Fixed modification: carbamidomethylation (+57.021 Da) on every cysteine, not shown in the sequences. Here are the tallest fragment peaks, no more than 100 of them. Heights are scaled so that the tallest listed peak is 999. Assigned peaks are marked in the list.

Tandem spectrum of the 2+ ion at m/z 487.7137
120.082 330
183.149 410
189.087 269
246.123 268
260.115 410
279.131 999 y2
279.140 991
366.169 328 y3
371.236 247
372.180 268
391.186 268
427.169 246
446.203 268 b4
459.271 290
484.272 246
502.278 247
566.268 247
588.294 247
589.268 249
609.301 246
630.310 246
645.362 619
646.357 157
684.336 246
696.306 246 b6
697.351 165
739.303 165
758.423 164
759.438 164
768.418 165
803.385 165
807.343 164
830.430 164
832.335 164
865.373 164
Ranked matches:
1. ATSWYSPY	0.90
Modified residues: none
Elemental formula: C47H59N9O14
Error: -5.4 ppm
Cleavages seen: 3 of 7
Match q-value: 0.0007
Neutral mass: 973.413 Da
Order not shown by the fragments: A1-W4, P7-Y8

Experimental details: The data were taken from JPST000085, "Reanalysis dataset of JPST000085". The specimen is from Homo sapiens. Conditions of this sample: strain: 585A1 induced pluripotent stem cell line; material: cells. The proteins were cleaved with trypsin. MS instrument: TripleTOF 5600.